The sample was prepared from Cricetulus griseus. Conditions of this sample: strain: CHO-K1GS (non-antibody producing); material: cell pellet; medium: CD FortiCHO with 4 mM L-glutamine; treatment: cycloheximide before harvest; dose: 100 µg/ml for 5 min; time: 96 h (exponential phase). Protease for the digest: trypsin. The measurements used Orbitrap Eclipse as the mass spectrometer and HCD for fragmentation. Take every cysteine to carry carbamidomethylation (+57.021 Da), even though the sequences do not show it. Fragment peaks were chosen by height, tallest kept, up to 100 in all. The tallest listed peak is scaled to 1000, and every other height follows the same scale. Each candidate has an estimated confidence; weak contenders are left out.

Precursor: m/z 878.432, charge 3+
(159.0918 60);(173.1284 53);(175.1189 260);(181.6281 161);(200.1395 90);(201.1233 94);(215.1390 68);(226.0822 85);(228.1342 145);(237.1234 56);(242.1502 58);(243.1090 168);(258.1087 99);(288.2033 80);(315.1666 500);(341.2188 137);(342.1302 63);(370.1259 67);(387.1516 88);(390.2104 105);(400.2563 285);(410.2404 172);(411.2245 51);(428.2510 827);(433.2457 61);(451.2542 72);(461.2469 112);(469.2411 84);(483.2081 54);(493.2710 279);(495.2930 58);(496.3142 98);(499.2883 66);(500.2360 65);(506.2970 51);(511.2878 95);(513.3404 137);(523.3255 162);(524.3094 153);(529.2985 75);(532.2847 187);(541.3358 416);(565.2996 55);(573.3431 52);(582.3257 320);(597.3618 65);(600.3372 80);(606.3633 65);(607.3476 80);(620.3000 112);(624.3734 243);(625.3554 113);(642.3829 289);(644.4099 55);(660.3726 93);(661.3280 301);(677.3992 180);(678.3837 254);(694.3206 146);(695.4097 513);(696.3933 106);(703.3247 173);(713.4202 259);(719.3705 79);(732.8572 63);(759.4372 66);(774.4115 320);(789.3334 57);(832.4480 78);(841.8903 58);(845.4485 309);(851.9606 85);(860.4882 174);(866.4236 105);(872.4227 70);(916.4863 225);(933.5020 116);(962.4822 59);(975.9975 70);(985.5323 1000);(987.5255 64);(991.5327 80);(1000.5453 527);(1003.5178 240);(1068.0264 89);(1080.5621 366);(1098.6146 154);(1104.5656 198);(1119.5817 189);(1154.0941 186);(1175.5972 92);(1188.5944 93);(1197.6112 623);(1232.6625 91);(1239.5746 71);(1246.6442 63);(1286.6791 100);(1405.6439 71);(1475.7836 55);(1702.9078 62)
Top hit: QEELGDLVDKEMAATSAAIEAATNR, probability 0.99
Chemical formula: C108H181N31O43S
Matched intensity: 21%
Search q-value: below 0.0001
Peak annotations:
175.1189,y1
258.1087,b2
370.1259,b3-NH3
387.1516,b3
390.2104,y3
461.2469,y4
483.2081,b4-NH3
500.2360,b4
532.2847,y5
661.3280,y6
694.3206,b12++
774.4115,y7
845.4485,y8
866.4236,b8-H2O
872.4227,precursor-H2O+++
916.4863,y9
1003.5178,y10
1104.5656,y11
1175.5972,y12
1188.5944,y23++
1239.5746,b11-NH3
1246.6442,y13
Further peaks fit a co-eluting peptide: QLFALSCAAEEQGMLPEDLSGVIR/3 at m/z 878.77, with b2 242.1502, y2 288.2033, b5 573.3431, y6 644.4099, b6 660.3726, y7 759.4372, b9 962.4822, y9 985.5323, y10 1098.6146, y12 1286.6791, b13 1405.6439